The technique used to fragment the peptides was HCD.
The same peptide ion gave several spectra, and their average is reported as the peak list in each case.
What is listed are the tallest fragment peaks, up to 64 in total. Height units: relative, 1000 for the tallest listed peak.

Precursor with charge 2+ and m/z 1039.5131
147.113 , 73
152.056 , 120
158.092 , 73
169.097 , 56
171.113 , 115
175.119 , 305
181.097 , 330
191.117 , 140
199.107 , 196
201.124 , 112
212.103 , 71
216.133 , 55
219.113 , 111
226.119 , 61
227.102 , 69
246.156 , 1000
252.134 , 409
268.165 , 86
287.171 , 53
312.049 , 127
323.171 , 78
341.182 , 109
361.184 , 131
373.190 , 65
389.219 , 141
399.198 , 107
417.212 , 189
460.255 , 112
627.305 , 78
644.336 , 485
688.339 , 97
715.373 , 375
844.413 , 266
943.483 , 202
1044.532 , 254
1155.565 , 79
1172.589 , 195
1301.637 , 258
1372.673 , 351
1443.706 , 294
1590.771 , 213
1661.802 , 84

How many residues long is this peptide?
The peptide is 20 residues long.

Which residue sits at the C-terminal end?
The residue is arginine (R).

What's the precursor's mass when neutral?
It comes to 2077.012 Da, via (m/z − 1.00728) × 2.

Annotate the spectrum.
175.119: y1 +R
246.156: y2 +A
361.184: y3 +D
460.255: y4 +V
644.336: y6 +PS
715.373: y7 +A
844.413: y8 +E
943.483: y9 +V
1044.532: y10 +T
1172.589: y11 +Q
1301.637: y12 +E
1372.673: y13 +A
1443.706: y14 +A
1590.771: y15 +F
1661.802: y16 +A
219.113: b2 +FA
417.212: b4 +PT
158.092: y1-17
627.305: y6-17
1155.565: y11-17
399.198: b4-18
688.339: b7-18
191.117: a2
389.219: a4
169.097: AP internal
171.113: PT-28 internal
181.097: PT-18 internal
199.107: PT internal
201.124: TV internal
341.182: APTA internal

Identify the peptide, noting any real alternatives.
FAPTAFAAEQTVEAPSVDAR (confidence 99%)

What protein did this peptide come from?
D-alanyl-D-alanine carboxypeptidase DacC (dacC, P08506), residues 21 to 40.